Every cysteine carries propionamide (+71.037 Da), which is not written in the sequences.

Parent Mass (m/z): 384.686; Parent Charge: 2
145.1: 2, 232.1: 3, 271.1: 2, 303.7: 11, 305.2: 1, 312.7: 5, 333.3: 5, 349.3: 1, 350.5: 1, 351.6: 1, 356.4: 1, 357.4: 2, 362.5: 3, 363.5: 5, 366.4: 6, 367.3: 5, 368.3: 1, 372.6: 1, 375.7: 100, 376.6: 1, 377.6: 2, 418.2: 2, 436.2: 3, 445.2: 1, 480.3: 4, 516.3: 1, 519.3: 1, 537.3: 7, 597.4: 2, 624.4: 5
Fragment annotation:
  333.3 y3
  480.3 y4
  624.4 y6
  312.7 y6++
  436.2 b5
  303.7 y6-H2O++
  271.1 b4-H2O
  375.7 parent-H2O++
Leading candidate: SGSGFTGR (0.99)
Calculated monoisotopic mass: 767.3562 Da; Share of listed intensity explained: 72%; Bond coverage: 3 of 7; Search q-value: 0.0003; Measured neutral mass: 767.357 Da; Residues whose order the peaks leave open: S1-G2, S3-G4, T6-R8

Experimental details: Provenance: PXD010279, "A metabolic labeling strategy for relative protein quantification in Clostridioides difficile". This sample is of Clostridioides difficile 630 origin. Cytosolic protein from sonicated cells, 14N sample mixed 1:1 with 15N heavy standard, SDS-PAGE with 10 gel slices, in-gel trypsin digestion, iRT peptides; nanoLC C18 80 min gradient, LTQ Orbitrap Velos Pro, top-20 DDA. Cleavage enzyme: trypsin. Spectra were acquired by CID fragmentation; the instrument was LTQ Orbitrap Velos. Fragment m/z values are accurate only to about 0.5.